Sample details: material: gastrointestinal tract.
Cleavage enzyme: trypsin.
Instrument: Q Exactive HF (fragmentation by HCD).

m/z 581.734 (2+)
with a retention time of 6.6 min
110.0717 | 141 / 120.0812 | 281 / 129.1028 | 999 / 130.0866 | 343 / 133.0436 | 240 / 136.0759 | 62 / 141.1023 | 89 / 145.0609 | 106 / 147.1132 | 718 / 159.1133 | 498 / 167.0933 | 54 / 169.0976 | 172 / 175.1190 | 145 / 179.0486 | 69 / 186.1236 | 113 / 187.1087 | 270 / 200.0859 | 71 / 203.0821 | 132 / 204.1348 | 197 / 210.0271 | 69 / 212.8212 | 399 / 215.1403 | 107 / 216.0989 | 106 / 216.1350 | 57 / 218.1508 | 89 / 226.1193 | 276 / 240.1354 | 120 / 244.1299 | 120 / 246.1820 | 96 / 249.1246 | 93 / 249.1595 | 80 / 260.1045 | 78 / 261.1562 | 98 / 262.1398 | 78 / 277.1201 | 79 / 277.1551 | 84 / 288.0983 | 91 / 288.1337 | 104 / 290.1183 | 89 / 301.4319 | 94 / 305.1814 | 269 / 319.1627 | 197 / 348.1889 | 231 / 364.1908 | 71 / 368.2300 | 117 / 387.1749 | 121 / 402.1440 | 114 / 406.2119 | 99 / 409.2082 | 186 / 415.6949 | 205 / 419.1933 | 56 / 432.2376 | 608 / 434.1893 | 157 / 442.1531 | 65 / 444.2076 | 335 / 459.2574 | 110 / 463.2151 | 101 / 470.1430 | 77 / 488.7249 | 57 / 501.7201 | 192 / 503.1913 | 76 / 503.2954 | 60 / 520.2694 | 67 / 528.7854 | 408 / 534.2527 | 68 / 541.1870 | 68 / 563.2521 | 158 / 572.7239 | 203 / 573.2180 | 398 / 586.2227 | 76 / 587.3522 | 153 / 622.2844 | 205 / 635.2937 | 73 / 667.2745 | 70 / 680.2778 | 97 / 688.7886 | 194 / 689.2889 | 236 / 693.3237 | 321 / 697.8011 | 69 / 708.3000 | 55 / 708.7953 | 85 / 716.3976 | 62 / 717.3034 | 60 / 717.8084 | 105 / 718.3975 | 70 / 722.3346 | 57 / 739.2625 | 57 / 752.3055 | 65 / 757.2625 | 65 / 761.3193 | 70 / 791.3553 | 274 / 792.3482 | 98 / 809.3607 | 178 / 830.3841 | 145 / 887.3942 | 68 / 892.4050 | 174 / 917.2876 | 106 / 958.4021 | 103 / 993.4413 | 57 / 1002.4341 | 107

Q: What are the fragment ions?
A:
147.11 y1 +K
246.18 y2 +V
406.21 y3 +C[+57.0215]
622.28 y5 +SE
693.32 y6 +A
830.38 y7 +H
415.69 y7^2
887.39 y8 +G
444.21 y8^2
1002.43 y9 +N[+0.9840]
501.72 y9^2
470.14 b4
541.19 b5 +A
757.26 b7 +SE
917.29 b8 +C[+57.0215]
129.10 y1-H2O
130.09 y1-NH3
133.04 a1
442.15 a4
572.72 p-H2O^2
573.22 p-NH3^2
110.07 Imm-H

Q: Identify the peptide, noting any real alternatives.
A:
- C[+57.0215]N[+0.9840]GHASEC[+57.0215]VK	secure

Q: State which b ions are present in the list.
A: b4, b5, b7 and b8.

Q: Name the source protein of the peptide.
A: Laminin subunit gamma-1 (lamc1, Q1LVF0), residues 272 to 281.